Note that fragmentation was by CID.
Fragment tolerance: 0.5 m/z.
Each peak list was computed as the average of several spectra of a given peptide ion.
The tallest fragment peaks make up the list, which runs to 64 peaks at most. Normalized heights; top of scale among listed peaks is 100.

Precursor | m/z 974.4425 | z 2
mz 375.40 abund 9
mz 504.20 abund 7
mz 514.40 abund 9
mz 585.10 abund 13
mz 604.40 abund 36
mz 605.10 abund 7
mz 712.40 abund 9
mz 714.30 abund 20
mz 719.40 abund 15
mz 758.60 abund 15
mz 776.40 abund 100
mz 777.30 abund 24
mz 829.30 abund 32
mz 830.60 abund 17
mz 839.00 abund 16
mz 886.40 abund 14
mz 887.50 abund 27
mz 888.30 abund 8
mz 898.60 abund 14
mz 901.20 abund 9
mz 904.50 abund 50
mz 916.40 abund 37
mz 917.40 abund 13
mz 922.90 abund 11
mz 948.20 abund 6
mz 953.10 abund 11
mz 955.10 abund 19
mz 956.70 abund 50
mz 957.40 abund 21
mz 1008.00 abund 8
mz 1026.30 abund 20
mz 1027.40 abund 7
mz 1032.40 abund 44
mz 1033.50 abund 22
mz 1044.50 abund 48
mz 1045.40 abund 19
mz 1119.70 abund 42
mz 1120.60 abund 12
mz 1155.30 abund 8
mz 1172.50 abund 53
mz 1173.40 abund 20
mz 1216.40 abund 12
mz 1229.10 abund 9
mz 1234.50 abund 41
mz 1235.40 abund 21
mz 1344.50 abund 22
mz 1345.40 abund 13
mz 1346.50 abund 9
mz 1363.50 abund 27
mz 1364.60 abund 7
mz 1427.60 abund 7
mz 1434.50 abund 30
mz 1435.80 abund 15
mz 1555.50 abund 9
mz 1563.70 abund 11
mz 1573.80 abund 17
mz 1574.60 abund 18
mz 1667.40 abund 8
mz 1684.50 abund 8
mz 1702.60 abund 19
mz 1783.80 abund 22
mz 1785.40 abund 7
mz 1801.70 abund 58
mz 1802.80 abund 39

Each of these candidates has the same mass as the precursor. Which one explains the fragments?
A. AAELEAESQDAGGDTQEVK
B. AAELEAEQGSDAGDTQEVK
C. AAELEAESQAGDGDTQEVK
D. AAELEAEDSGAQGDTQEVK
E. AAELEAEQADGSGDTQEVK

D = AAELEAEDSGAQGDTQEVK. Matching the b and y ions to the spectrum gives 20 for A, 18 for B, 19 for C, 24 for D and 18 for E.

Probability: 99%
What each peak is: 375.40 [y3]; 604.40 [y5]; 719.40 [y6]; 776.40 [y7]; 904.50 [y8]; 1032.40 [y10]; 1119.70 [y11]; 1234.50 [y12]; 1363.50 [y13]; 1434.50 [y14]; 1563.70 [y15]; 839.00 [y16^2]; 514.40 [b5]; 585.10 [b6]; 714.30 [b7]; 829.30 [b8]; 916.40 [b9]; 1044.50 [b11]; 1172.50 [b12]; 1344.50 [b14]; 1573.80 [b16]; 1702.60 [b17]; 1801.70 [b18]; 886.40 [y8-H2O]; 887.50 [y8-NH3]; 957.40 [y9-H2O]; 1026.30 [b11-H2O]; 1155.30 [b12-NH3]; 1427.60 [b15-H2O]; 1555.50 [b16-H2O]; 1684.50 [b17-H2O]; 1783.80 [b18-H2O]; 777.30 [y7 13C]; 917.40 [b9 13C]; 1027.40 [b11-H2O 13C]; 1033.50 [y10 13C]; 1045.40 [b11 13C]; 1120.60 [y11 13C]; 1173.40 [b12 13C]; 1235.40 [y12 13C]; 1345.40 [b14 13C]; 1364.60 [y13 13C]; 1802.80 [b18 13C]